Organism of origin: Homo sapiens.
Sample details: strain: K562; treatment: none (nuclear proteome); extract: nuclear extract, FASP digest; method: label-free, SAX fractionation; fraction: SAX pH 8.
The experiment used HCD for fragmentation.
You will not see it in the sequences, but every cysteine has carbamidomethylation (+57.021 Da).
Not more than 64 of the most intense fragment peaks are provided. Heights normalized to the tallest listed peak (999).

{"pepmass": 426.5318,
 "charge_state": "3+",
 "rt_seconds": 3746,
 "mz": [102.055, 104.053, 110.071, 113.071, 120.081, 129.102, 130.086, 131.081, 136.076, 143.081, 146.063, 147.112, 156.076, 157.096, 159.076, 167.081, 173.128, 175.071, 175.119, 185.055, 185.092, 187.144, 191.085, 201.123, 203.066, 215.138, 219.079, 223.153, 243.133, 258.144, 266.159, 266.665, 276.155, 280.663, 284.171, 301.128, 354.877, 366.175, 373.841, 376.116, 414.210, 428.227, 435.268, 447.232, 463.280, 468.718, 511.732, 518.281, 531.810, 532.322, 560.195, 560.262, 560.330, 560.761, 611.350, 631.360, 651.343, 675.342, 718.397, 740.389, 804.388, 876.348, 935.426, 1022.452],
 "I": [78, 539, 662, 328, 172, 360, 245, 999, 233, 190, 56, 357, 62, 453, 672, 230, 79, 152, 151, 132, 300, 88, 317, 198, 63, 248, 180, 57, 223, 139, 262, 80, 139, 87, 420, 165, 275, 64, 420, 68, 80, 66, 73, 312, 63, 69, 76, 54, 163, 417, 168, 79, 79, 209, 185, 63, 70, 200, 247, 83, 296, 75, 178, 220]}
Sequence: ASPSMEDLYHK
Match confidence: very strong
Lower-ranked matches: none
PTMs: none
Chemical formula: C55H84N14O19S
Monoisotopic mass: 1276.5758 Da
Error: -1.7 ppm
Matched intensity: 63%
Backbone bonds with an ion: 9 of 10
Annotation: 131.081 -> a2, 159.076 -> b2, 110.071 -> imm(H), 104.053 -> imm(M), 157.096 -> internal SP-CO, 373.841 -> y9+++, 284.171 -> y2, 129.102 -> y1-H2O, 147.112 -> y1, 191.085 -> internal SM-CO, 447.232 -> y3, 185.092 -> internal SP, 804.388 -> y6, 266.159 -> y2-H2O, 130.086 -> y1-NH3, 136.076 -> imm(Y), 167.081 -> internal SP-H2O, 1022.452 -> y8, 675.342 -> y5, 219.079 -> internal SM, 935.426 -> y7, 301.128 -> internal YH, 280.663 -> y4++, 414.210 -> internal LYH, 560.262 -> y9++, 102.055 -> imm(E), 511.732 -> y8++, 376.116 -> internal MED